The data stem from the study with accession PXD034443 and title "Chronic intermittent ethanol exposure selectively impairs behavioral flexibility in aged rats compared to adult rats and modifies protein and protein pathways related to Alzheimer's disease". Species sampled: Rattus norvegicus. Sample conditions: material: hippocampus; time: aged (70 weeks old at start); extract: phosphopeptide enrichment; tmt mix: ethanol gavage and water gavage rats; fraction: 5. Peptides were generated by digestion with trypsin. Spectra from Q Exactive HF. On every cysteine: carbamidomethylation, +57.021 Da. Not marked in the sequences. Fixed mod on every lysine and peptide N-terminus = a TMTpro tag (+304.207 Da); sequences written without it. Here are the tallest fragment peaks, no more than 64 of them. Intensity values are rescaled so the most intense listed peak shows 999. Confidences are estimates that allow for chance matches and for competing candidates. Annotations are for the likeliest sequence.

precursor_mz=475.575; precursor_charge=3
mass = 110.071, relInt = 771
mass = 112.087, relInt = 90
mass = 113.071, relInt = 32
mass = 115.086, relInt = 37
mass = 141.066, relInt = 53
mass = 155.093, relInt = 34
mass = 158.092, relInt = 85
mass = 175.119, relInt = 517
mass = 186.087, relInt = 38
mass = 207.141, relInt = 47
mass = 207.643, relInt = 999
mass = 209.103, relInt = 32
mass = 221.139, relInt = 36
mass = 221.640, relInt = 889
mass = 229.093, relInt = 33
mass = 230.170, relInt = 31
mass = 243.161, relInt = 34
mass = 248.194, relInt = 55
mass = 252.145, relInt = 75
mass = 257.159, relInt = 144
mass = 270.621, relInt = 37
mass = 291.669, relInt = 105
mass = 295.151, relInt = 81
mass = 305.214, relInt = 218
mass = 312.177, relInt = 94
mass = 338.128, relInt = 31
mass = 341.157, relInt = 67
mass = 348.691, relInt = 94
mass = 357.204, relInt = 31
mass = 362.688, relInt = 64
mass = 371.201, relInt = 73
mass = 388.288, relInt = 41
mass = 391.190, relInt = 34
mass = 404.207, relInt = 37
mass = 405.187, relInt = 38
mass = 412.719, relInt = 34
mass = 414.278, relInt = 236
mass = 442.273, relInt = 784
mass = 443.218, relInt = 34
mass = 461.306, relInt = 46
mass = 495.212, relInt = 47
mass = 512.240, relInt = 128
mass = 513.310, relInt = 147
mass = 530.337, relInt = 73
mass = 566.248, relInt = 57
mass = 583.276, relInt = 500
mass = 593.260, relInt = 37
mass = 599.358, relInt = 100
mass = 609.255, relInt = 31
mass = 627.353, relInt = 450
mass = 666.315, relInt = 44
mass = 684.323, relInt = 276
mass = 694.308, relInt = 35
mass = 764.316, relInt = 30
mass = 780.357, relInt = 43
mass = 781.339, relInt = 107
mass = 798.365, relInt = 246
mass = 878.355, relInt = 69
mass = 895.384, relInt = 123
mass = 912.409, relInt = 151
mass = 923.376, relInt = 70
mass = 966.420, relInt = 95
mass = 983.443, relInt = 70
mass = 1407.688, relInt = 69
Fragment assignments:
mz,ion
175.119,y1
312.177,y2
443.218,y3
512.240,y4
583.276,y5
684.323,y6
798.365,y7
912.409,y8
983.443,y9
442.273,b1
221.640,b1++
513.310,b2
257.159,b2++
627.353,b3
371.201,b4++
158.092,y1-NH3
295.151,y2-NH3
495.212,y4-NH3
566.248,y5-NH3
666.315,y6-H2O
780.357,y7-H2O
781.339,y7-NH3
895.384,y8-NH3
966.420,y9-NH3
362.688,b4-NH3++
412.719,b5-H2O++
414.278,a1
599.358,a3
113.071,internal AS(-18.01)-CO
141.066,internal AS(-18.01)
186.087,internal AN
229.093,internal NN
338.128,internal S(-18.01)MH
110.071,imm. H
112.087,imm. R-NH3
305.214,whole tag
Best hit: HANNTAS(-18.01)MHR, probability 0.90
Modifications: dehydration on S7
Backbone bonds with an ion: 9 of 9
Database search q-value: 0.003
From protein: Cannabinoid receptor 1 (Cnr1, P20272)
Location: 436-445
Residues whose order the peaks leave open: none